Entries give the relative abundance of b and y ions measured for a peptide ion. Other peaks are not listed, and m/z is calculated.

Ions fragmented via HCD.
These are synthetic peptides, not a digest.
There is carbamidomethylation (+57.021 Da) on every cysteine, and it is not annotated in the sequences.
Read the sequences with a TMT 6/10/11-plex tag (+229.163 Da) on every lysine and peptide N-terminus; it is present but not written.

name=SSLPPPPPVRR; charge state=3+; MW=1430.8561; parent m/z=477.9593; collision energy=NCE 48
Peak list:
175.1190:26 = y1
264.1743:2 = y4^2
312.7007:5 = y5^2
317.2022:11 = b1
361.2270:4 = y6^2
404.2343:73 = b2
409.7534:1 = y7^2
517.3184:100 = b3
527.3412:5 = y4
624.3940:6 = y5
721.4468:3 = y6

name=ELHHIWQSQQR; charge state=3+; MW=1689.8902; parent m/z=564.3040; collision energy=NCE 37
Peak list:
175.1190:20 = y1
303.1775:2 = y2
305.1815:4 = b3^2
359.2128:18 = b1
373.7110:42 = b4^2
430.2530:9 = b5^2
431.2361:2 = y3
472.2969:35 = b2
518.2681:12 = y4
523.2927:4 = b6^2
541.7781:6 = y8^2
609.3558:100 = b3
646.3267:23 = y5
746.4147:10 = b4
832.4060:86 = y6
859.4988:4 = b5
945.4901:30 = y7
1082.5490:5 = y8

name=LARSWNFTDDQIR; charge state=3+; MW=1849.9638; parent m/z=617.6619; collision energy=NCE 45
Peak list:
175.1190:100 = y1
285.6999:11 = b3^2
288.2030:10 = y2
329.2159:2 = b4^2
343.2543:39 = b1
414.2914:51 = b2
416.2616:54 = y3
422.2556:2 = b5^2
479.2770:16 = b6^2
531.2885:34 = y4
552.8112:6 = b7^2
570.3925:2 = b3
603.3351:3 = b8^2
646.3155:14 = y5
657.4245:2 = b4
660.8485:12 = b9^2
718.3620:21 = b10^2
719.3471:6 = y11^2
747.3632:16 = y6
782.3913:1 = b11^2
838.9333:1 = b12^2
843.5038:1 = b5
894.4316:10 = y7
957.5468:4 = b6
1008.4745:9 = y8
1194.5538:4 = y9
1281.5858:9 = y10
1320.6898:1 = b9
1435.7168:3 = b10

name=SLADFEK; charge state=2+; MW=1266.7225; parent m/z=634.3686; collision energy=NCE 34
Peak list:
317.2022:36 = b1
376.2757:39 = y1
430.2863:30 = b2
501.3234:24 = b3
505.3183:13 = y2
616.3503:100 = b4
652.3867:87 = y3
763.4188:12 = b5
767.4137:23 = y4
838.4508:31 = y5
892.4614:22 = b6
951.5349:18 = y6

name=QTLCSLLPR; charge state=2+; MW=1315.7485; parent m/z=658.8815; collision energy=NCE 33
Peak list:
175.1190:52 = y1
272.1717:46 = y2
358.2288:62 = b1
385.2558:11 = y3
459.2765:31 = b2
572.3605:23 = b3
585.3719:30 = y5
745.4025:30 = y6
819.4232:66 = b5
858.4866:29 = y7
932.5073:100 = b6
959.5342:88 = y8
1045.5913:89 = b7
1142.6440:10 = b8